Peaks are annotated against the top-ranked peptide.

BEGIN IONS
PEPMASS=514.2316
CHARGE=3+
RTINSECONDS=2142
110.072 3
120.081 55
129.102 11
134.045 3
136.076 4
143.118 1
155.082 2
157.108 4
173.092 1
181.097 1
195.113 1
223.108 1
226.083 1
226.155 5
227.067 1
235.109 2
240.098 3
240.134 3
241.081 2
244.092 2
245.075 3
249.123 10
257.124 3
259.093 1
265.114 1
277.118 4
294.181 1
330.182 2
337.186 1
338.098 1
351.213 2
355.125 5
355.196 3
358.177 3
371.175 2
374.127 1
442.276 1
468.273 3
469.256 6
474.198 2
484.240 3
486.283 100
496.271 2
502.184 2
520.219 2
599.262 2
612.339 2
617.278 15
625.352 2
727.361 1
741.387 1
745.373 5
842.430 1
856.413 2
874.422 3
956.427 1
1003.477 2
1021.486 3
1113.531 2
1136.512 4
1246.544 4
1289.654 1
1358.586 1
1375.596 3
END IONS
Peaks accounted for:
| m/z | ion |
|---|---|
| 134.05 | y1+ +D |
| 617.28 | y5+ |
| 745.37 | y6+ +K |
| 874.42 | y7+ +E |
| 1021.49 | y8+ +F |
| 1136.51 | y9+ +D |
| 277.12 | b2+ +FE |
| 245.08 | y2-H2O+ |
| 599.26 | y5-H2O+ |
| 727.36 | y6-H2O+ |
| 856.41 | y7-H2O+ |
| 1003.48 | y8-H2O+ |
| 1375.60 | y11-H2O+ |
| 249.12 | a2+ |
| 337.19 | internal EKP-H2O |
| 355.20 | internal EKP |
| 484.24 | internal PKEE |
| 120.08 | imm(F) |
Ranked matches:
#1 FEQDFEKPKEED (99%)
PTMs: none; Theoretical neutral mass: 1539.6729 Da; Error: +0.0 ppm; Source protein: Enamelin (ENAM, Q9NRM1); Location: 220-231; Species: Homo sapiens; Measured neutral mass: 1539.673 Da; Order not shown by the fragments: F1-E2, P8-E11

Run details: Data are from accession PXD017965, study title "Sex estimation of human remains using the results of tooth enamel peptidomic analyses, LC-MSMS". Derived from Homo sapiens. Sample conditions: material: tooth enamel (archaeological remains). Digestion protocol: none (no protease). Mass spectrometer used: Q Exactive.